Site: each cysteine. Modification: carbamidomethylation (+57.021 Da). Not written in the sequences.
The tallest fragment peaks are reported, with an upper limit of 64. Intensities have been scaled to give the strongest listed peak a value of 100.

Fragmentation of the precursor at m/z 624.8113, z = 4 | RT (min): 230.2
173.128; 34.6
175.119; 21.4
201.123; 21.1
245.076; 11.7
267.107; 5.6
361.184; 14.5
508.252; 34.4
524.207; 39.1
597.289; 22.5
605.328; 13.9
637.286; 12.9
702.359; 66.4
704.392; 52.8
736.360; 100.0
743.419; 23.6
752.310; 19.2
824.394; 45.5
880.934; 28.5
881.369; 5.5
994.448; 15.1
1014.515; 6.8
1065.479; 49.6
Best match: HEAGEVLLDEPLKALEDEFGER
Confidence: near certain, 99%
Mods: none | Monoisotopic mass: 2495.2180 Da | Intensity explained: 76% | Bonds covered: 14 of 21 | Protein match: Positive alginate biosynthesis regulatory protein (algR, Q88RE6) | Residues: 171-192
Ions assigned:
173.128; 34.6 <?>
175.119; 21.4 <y1>
201.123; 21.1 <?>
245.076; 11.7 <int DE>
267.107; 5.6 <b2>
361.184; 14.5 <y3>
508.252; 34.4 <y4>
524.207; 39.1 <b5>
597.289; 22.5 <y10^2+>
605.328; 13.9 <?>
637.286; 12.9 <y5>
702.359; 66.4 <y12^2+>
704.392; 52.8 <?>
736.360; 100.0 <b7>
743.419; 23.6 <?>
752.310; 19.2 <y6>
824.394; 45.5 <y14^2+>
880.934; 28.5 <y15^2+>
881.369; 5.5 <y7>
994.448; 15.1 <y8>
1014.515; 6.8 <?>
1065.479; 49.6 <y9>

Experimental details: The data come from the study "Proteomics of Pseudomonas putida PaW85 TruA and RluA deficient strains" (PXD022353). Taxon: Pseudomonas putida KT2440. Sample details: strain: PaW85 (KT2440 isogenic); material: whole cells; genotype: rluA deletion; medium: M9 glucose + casamino acids; time: mid-log phase. The enzyme used for digestion was trypsin. Tandem mass spectra were obtained on LTQ Orbitrap XL.